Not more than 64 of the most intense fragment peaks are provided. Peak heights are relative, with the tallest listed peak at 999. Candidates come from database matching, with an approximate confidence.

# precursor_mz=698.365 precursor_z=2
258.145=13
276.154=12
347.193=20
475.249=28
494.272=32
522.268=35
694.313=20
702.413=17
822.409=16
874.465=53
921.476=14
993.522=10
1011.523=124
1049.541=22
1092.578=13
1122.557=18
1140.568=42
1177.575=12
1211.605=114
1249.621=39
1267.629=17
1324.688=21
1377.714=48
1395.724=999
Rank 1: ALAEHGDKVGAAEK
Match probability: 99%
Could also be: none
Theoretical neutral mass: 1394.7154 Da
Explained intensity: 95%
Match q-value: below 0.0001
From protein: Chaperone protein DnaK (dnaK, P20442)
Location: 544-557
Precursor neutral mass: 1394.715 Da
Residues whose order the peaks leave open: G6-D7, G10-A11
Fragment annotation:
1395.724: parent
1011.523: y10
1211.605: y12
874.465: y9
1140.568: y11
1249.621: b13
522.268: b5
494.272: a5
475.249: y5
1049.541: b11
1324.688: y13
694.313: b7
347.193: y3
1122.557: y11-H2O
702.413: y7
822.409: b8
921.476: b9
258.145: y2-H2O
276.154: y2
993.522: y10-H2O

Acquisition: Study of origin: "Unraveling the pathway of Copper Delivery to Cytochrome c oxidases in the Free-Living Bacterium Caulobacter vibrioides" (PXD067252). Biological source: Caulobacter vibrioides NA1000. Sample details: strain: NA1000; material: whole cells. Cleavage enzyme: trypsin. Tandem mass spectra were obtained on timsTOF Pro.